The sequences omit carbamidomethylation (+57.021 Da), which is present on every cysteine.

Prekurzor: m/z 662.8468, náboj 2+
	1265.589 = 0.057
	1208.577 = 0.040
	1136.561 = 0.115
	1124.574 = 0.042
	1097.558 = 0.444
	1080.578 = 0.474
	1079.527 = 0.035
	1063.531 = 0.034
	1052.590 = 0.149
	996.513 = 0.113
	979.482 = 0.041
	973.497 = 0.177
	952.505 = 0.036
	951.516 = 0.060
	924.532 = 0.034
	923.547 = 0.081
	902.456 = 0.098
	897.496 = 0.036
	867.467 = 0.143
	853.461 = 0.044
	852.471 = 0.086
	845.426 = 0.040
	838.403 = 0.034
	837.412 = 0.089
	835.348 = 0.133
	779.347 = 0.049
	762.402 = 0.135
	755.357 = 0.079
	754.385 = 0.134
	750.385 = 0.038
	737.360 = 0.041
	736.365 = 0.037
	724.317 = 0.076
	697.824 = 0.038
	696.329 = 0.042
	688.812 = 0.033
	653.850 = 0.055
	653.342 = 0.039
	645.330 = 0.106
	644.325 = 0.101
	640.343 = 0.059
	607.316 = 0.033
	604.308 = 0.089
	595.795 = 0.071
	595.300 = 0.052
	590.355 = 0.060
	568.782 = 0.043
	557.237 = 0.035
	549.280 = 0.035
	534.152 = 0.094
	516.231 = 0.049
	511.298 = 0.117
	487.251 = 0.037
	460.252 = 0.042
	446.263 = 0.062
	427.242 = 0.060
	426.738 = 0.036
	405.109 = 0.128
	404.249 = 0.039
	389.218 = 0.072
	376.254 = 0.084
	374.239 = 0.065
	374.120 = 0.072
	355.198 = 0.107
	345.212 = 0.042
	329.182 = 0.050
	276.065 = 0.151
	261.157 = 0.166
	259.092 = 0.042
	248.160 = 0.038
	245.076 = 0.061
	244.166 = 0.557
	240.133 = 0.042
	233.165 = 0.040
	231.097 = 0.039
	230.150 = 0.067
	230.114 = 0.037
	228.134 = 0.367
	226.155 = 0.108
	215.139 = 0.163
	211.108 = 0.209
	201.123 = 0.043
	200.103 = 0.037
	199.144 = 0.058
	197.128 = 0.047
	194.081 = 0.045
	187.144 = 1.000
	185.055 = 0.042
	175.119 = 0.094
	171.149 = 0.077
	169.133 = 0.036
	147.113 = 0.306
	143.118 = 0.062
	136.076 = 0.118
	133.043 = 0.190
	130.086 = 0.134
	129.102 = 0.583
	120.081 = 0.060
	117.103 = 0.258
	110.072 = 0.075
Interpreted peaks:
147.11	y1
261.16	y2
374.24	y3
511.30	y4
640.34	y5
754.39	y6
867.47	y7
996.51	y8
1097.56	y9
549.28	y9^2
228.13	b2
329.18	b3
129.10	y1-H2O
130.09	y1-NH3
737.36	y6-NH3
979.48	y8-NH3
604.31	y10-H2O^2
211.11	b2-NH3
110.07	imm(H)
Peptide call: VQTELNEHLNK
Estimated probability: 0.99
Molecular formula: C56H93N17O20
Calculated mass: 1323.6783 Da
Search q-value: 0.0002
Residues whose order the peaks leave open: V1-Q2

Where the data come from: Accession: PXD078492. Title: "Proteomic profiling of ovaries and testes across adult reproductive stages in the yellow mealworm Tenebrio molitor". The sample derives from Tenebrio molitor. Gonad proteins digested to peptides; EASY-nLC 1200 with C18 trap and 15 cm analytical column, 120-min gradient, Q Exactive HF, data-dependent acquisition. Sample details: material: ovary; time: 1 days post-eclosion. Digest: trypsin. The measurements used Q Exactive HF as the mass spectrometer and HCD for fragmentation.